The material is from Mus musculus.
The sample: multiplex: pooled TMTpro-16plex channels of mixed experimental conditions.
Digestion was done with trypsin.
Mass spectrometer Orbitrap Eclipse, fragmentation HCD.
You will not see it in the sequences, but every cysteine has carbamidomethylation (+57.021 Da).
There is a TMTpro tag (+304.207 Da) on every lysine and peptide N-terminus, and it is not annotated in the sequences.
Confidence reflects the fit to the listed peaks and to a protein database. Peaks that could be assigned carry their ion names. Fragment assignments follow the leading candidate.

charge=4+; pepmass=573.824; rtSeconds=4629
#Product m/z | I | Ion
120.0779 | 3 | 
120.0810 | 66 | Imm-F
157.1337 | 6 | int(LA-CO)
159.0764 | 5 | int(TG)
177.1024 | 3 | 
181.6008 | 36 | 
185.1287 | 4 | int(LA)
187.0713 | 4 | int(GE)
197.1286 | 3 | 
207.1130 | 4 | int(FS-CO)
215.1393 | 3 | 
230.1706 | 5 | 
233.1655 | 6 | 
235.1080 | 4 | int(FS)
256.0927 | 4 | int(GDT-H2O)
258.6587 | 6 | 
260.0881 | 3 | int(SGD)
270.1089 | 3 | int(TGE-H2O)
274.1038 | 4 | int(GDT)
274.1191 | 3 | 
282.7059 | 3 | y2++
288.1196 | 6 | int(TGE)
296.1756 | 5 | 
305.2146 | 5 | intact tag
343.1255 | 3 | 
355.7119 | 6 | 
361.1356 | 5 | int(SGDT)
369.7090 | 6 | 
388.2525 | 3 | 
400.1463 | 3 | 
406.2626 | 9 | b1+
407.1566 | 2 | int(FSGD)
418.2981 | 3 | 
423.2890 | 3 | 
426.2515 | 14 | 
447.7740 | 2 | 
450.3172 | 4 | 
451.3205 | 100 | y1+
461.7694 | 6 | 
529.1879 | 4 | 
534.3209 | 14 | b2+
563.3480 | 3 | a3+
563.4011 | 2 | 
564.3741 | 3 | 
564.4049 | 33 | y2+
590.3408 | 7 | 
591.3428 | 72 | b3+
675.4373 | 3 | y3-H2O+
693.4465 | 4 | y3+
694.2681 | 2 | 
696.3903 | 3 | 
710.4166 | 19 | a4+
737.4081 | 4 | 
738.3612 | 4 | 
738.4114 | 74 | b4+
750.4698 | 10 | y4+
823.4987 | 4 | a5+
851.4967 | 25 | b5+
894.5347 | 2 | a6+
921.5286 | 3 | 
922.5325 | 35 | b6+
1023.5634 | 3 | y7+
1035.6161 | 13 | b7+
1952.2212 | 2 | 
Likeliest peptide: TQGFLALFSGDTGEIK
Est. probability: 99%
Modifications: only the fixed ones | Chemical formula: C92[13C]14H168N20[15N]4O31 | Calculated monoisotopic mass: 2291.2658 Da | Bonds covered: 12 of 15 | Protein: RuvB-like 2 (Ruvbl2, Q9WTM5) | Species: Mus musculus | Precursor neutral mass: 2291.267 Da